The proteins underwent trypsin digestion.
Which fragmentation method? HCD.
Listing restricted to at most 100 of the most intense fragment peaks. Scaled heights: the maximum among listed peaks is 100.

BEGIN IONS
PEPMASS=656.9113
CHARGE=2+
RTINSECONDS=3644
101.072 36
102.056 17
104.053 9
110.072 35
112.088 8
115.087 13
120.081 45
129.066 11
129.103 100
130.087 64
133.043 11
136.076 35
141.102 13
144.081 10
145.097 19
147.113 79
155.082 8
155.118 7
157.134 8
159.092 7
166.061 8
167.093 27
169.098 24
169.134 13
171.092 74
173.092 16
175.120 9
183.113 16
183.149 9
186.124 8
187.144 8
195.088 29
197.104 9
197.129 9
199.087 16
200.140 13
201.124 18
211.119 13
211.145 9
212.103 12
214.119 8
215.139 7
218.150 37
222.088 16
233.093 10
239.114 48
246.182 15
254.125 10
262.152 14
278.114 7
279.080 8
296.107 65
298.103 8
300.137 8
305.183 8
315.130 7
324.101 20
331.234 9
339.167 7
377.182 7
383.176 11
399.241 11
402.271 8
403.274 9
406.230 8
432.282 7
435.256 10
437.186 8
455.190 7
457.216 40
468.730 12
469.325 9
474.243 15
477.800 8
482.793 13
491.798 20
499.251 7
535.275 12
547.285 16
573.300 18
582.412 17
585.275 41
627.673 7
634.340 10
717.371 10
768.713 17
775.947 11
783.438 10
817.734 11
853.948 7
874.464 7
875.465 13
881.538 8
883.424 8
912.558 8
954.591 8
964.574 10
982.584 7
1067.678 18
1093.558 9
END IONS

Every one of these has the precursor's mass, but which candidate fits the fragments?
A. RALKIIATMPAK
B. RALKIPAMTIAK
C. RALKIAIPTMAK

B = RALKIPAMTIAK. The counts of b and y ions that match are 5 for A, 9 for B and 5 for C.

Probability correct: 0.99
Fragment ions: 104.05: immonium M, 112.09: immonium R-NH3, 129.10: y1-H2O, 130.09: y1-NH3, 147.11: y1, 200.14: y2-H2O, 201.12: y2-NH3, 211.12: b2-NH3, 218.15: y2, 300.14: int(PAM), 331.23: y3, 432.28: y4, 469.33: b4, 482.79: b9-H2O^2, 491.80: b9^2, 582.41: b5, 881.54: b8, 954.59: a9, 964.57: b9-H2O, 982.58: b9